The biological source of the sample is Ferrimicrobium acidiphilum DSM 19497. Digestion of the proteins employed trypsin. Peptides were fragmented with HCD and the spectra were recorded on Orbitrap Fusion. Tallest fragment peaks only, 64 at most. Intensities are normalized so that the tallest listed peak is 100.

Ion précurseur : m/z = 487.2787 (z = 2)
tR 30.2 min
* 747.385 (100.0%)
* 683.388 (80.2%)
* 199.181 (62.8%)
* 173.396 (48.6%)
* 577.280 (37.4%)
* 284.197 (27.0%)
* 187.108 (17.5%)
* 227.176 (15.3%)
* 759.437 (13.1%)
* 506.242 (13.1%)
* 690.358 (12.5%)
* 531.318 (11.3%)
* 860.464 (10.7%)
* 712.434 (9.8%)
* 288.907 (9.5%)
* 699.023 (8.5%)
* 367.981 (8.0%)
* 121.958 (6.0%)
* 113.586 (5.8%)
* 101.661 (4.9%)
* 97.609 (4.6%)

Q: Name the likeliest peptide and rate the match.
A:
  LLGLASM[Oxidation]PR (high)

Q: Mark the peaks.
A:
747.39	y7
683.39	y7-CH4SO
199.18	a2
577.28	y5
284.20	b3
227.18	b2
506.24	y4
690.36	y6
860.46	y8